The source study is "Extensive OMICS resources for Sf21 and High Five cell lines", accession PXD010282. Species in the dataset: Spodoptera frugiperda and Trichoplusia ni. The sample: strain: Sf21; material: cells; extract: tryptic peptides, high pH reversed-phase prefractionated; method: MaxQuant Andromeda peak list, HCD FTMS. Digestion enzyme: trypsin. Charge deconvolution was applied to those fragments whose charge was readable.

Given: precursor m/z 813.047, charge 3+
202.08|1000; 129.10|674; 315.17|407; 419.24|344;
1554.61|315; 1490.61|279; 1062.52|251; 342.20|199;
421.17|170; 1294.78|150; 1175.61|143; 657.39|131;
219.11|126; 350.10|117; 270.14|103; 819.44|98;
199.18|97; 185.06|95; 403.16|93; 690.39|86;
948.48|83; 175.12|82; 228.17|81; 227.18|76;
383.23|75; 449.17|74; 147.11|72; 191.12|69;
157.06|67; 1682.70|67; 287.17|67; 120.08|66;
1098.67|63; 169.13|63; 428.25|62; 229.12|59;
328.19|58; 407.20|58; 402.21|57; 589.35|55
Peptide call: SNIILDVKPWDDETDM(ox)AAMEK
Confidence: highly likely, 85%
PTMs: oxidation on M16 | Monoisotopic mass: 2436.1189 Da | Explained intensity: 54% | Bond coverage: 7 of 20 | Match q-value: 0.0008
Fragment matches:
202.08|1000 b2; 129.10|674 y1-H2O; 315.17|407 b3; 419.24|344 unassigned;
1554.61|315 y13; 1490.61|279 y13-CH4SO; 1062.52|251 unassigned; 342.20|199 internal ILD;
421.17|170 unassigned; 1294.78|150 unassigned; 1175.61|143 unassigned; 657.39|131 unassigned;
219.11|126 unassigned; 350.10|117 unassigned; 270.14|103 unassigned; 819.44|98 unassigned;
199.18|97 unassigned; 185.06|95 b2-NH3; 403.16|93 unassigned; 690.39|86 unassigned;
948.48|83 unassigned; 175.12|82 unassigned; 228.17|81 unassigned; 227.18|76 unassigned;
383.23|75 unassigned; 449.17|74 unassigned; 147.11|72 y1; 191.12|69 unassigned;
157.06|67 unassigned; 1682.70|67 y14; 287.17|67 a3; 120.08|66 unassigned;
1098.67|63 unassigned; 169.13|63 unassigned; 428.25|62 b4; 229.12|59 unassigned;
328.19|58 internal LDV; 407.20|58 y3; 402.21|57 unassigned; 589.35|55 unassigned